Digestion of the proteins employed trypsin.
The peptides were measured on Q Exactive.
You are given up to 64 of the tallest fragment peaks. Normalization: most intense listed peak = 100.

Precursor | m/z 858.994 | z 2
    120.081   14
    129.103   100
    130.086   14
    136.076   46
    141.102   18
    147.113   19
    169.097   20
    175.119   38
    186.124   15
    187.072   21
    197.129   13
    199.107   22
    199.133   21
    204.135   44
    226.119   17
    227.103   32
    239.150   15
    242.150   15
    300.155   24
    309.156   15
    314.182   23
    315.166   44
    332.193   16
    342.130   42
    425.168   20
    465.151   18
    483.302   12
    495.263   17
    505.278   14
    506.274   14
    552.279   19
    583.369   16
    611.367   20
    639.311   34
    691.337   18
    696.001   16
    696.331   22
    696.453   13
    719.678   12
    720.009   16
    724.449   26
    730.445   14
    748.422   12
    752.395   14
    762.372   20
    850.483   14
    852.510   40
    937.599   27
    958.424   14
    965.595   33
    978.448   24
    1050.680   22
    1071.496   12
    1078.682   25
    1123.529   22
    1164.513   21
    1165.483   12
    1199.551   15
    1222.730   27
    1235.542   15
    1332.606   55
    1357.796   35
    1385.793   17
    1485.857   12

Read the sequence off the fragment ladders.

The precursor appears at m/z 858.994 with charge 2+; its neutral mass is 1715.973 Da.

y series | from C-terminus | start H2O + H+ (19.018):
y1 147.113: +128.095 = K
y2 204.135: +57.022 = G
y3 332.193: +128.058 = Q
y4 495.263: +163.070 = Y
y5 552.279: +57.016 = G
y6 639.311: +87.032 = S
y7 752.395: +113.084 = L/I
From the end of the y ladder to the whole peptide (MH+): 964.59 = an unresolved gap

b fragments, read from the N-terminus, starting with one proton (1.007):
b? 611.367: +610.360 = an unresolved gap
b? 724.449: +113.082 = L/I
b? 852.510: +128.061 = Q
b? 965.595: +113.085 = L/I
b? 1078.682: +113.087 = L/I
b? 1222.730: +144.048 = possibly G + S
b? 1385.793: +163.063 = Y
Difference between MH+ less water and the last b ion: 313.18 = an unresolved gap

Sequence with mass gaps: <610.360>LQLLSGYQGK. L is written for L/I.

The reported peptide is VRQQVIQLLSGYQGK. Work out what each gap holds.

610.360 = VRQQV (calculated 610.355)
The peptide's calculated mass is 1715.968 Da.

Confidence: near certain
Identified fragments:
129.10,y1-H2O
130.09,y1-NH3
136.08,imm. Y
147.11,y1
186.12,y2-H2O
204.14,y2
239.15,b2-NH3
314.18,y3-H2O
315.17,y3-NH3
332.19,y3
483.30,b8²⁺
495.26,y4
552.28,y5
583.37,a5
611.37,b5
639.31,y6
696.45,a6
724.45,b6
748.42,b13-H2O²⁺
752.40,y7
850.48,precursor-NH3²⁺
852.51,b7
937.60,a8
965.60,b8
1050.68,a9
1078.68,b9
1222.73,b11
1357.80,a12
1385.79,b12